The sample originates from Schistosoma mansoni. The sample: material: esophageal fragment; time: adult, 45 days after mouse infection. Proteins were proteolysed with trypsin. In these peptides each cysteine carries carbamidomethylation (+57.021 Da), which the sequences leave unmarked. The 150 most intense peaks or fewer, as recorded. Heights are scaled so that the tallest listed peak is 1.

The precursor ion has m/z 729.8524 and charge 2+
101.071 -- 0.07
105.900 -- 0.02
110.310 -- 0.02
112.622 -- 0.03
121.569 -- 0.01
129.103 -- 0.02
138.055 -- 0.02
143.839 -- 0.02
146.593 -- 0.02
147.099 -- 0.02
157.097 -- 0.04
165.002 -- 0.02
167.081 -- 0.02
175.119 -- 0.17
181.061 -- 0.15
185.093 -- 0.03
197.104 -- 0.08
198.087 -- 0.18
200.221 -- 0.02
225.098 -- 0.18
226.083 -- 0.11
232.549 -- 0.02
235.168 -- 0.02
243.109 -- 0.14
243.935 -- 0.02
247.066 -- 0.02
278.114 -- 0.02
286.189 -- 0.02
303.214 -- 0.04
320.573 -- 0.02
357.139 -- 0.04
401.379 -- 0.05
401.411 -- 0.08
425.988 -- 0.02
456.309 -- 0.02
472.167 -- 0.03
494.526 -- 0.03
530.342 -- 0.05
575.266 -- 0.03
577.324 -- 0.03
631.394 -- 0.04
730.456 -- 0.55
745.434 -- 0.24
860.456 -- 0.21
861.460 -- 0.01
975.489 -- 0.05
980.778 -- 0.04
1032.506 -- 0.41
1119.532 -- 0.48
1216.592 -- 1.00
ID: QNPSGDDNTNIKR
Reliability: very high
Modifications: none
Formula: C57H95N21O24
Calculated mass: 1457.6859 Da
Error: +3.0 ppm
Share of listed intensity explained: 68%
Protein: C2 domain-containing protein (A0A5K4F3F5)
Taxon: Schistosoma mansoni
Measured neutral mass: 1457.690 Da
Assigned peaks: 101.071: a1, 157.097: int(PS-28), 167.081: int(PS-18), 175.119: y1, 185.093: int(PS), 225.098: b2-18, 226.083: b2-17, 243.109: b2, 286.189: y2-17, 303.214: y2, 357.139: int(PSGD), 472.167: int(PSGDD), 530.342: y4, 631.394: y5, 745.434: y6, 860.456: y7, 861.460: y7 isotope, 975.489: y8, 1032.506: y9, 1119.532: y10, 1216.592: y11